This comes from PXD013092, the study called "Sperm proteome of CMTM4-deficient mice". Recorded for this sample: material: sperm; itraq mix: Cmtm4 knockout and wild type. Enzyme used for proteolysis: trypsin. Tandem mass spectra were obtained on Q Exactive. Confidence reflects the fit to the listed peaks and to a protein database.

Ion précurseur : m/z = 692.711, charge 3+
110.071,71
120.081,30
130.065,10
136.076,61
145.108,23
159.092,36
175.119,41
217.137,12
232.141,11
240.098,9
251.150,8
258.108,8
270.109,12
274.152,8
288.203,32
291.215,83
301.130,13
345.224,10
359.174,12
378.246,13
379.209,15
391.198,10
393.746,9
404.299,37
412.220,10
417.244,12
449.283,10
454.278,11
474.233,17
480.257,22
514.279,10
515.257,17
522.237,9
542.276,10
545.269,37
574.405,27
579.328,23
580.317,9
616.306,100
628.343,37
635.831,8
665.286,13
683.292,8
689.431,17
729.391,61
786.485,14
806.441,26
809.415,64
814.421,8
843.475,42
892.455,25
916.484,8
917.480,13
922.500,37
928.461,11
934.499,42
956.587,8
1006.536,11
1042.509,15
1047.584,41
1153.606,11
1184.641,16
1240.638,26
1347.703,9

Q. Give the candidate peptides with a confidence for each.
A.
1) MLNYIEQEVIGPDGLIK[iTRAQ4plex] (firm)

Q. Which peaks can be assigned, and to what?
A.
y1	291.215
imm(Y)	136.076
y2	404.299
y4	574.405
intact tag	145.108
y5	689.431
y6	786.485
int GPD	270.109
a2	217.137
b3	359.174
int LNY	391.198
y6^2	393.746
b4	522.237
y8	956.587

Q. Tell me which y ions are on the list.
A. y1, y2, y4, y5, y6 and y8.

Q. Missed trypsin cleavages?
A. Zero missed sites.

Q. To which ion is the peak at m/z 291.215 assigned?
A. The peak at m/z 291.215 is the ion y1, which here means the last residue (K), charge 1+.